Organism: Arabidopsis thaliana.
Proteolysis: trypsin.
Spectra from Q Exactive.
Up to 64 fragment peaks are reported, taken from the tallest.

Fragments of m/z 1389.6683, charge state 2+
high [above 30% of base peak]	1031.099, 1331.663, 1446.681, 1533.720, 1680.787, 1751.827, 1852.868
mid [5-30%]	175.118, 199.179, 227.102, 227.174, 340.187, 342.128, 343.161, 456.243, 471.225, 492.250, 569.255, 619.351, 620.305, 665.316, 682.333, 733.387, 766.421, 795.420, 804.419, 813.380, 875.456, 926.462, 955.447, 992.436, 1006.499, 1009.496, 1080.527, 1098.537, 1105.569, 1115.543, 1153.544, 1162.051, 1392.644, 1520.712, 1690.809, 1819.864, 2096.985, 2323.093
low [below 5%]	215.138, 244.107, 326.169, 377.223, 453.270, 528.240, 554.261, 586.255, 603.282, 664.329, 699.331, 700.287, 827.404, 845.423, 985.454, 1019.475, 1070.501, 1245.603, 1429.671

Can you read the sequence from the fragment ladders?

Neutral mass 2777.322 Da (precursor m/z 1389.6683, 2+).

y series (read from the C-terminus; start 19.018, water plus a proton):
y? 377.223: +358.205 = a gap of unknown composition
y? 492.250: +115.027 = D
y? 620.305: +128.055 = Q
y? 733.387: +113.082 = L/I
y? 804.419: +71.032 = A
y? 875.456: +71.037 = A
y? 1006.499: +131.043 = M
y? 1105.569: +99.070 = V
y? 1331.663: +226.094 = tentatively E + P, order unknown
y? 1446.681: +115.018 = D
y? 1533.720: +87.039 = S
y? 1680.787: +147.067 = F
y? 1751.827: +71.040 = A
y? 1852.868: +101.041 = T
y? 2096.985: +244.117 = tentatively F + P, or L/I + M, order unknown
y? 2323.093: +226.108 = tentatively E + P, order unknown
Delta (MH+ - last y): 455.24 = a gap of unknown composition

b ladder, starting at 1.007 for a proton, read from the N-terminus:
b2 227.174: +226.167 = maybe L/I + L/I
b4 456.243: +229.069 = tentatively D + N, order unknown
b6 682.333: +226.090 = tentatively E + P, order unknown
b7 795.420: +113.087 = L/I
b8 926.462: +131.042 = M
b10 1098.537: +172.075 = tentatively A + T, order unknown
b11 1245.603: +147.066 = F

From these steps alone: <226.167><229.069><226.090>LMTAFSD<226.094>VMAALQD<358.205>. Mass does not tell L from I, so L stands for either.

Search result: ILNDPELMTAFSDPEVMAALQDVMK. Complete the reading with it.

226.167 = IL (calculated 226.168)
229.069 = ND (calculated 229.070)
226.090 = PE (calculated 226.095)
226.094 = PE (calculated 226.095)
358.205 = VMK (calculated 358.204)
Its calculated mass is 2777.333 Da, and the precursor gives 2777.322.

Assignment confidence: confident, 99%
Peak identities:
377.22 → y3
492.25 → y4
620.31 → y5
733.39 → y6
804.42 → y7
875.46 → y8
1006.50 → y9
1105.57 → y10
1331.66 → y12
1446.68 → y13
1533.72 → y14
1680.79 → y15
1751.83 → y16
1852.87 → y17
2096.99 → y19
2323.09 → y21
1162.05 → y21^2
227.17 → b2
456.24 → b4
682.33 → b6
795.42 → b7
926.46 → b8
1098.54 → b10
1245.60 → b11
603.28 → y5-NH3
1153.54 → y21-NH3^2
664.33 → b6-H2O
665.32 → b6-NH3
1009.50 → b9-H2O
1080.53 → b10-H2O
1429.67 → b13-H2O
199.18 → a2
227.10 → int(PE)
326.17 → int(PEV)
340.19 → int(PEL)
342.13 → int(DPE)
343.16 → int(LND)
471.23 → int(PELM)
Looks chimeric with: TLISDISDIEGIQNYSDFFPLFSR [z=2] - y1 175.12, b2 215.14, y5 619.35, y6 766.42, b8 845.42, y9 1115.54, y11 1392.64, y12 1520.71, y14 1690.81, y15 1819.86